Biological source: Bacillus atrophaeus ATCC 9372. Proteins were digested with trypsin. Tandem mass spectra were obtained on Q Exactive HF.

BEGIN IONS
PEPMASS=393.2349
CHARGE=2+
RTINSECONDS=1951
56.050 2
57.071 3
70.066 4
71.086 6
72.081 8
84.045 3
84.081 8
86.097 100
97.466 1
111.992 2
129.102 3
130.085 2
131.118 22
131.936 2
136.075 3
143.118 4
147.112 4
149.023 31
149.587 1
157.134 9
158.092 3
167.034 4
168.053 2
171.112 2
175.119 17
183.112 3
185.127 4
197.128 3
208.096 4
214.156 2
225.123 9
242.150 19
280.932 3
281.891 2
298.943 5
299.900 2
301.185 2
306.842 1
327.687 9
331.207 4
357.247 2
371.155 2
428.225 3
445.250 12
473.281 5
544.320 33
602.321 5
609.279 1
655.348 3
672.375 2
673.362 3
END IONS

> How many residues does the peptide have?
Its length is 7 residues.

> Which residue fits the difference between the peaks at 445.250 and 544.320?
The interval measures 99.070 and matches valine (V), residue mass 99.068.

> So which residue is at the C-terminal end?
Arginine, symbol R.

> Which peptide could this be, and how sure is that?
LQVNGVR
Certainty: very strong

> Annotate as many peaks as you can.
y1 = 175.119, y3 = 331.207, y4 = 445.250, y5 = 544.320, y6 = 672.375, b2 = 242.150, y1-NH3 = 158.092, y4-NH3 = 428.225, y6-NH3 = 655.348, b2-NH3 = 225.123, a2 = 214.156, imm. V = 72.081, imm. Q-NH3 = 84.045, imm. L/I = 86.097

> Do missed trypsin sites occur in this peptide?
No, none.

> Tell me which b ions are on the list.
b2.

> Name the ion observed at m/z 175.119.
The peak at m/z 175.119 is y1: the last residue (R), charge 1+.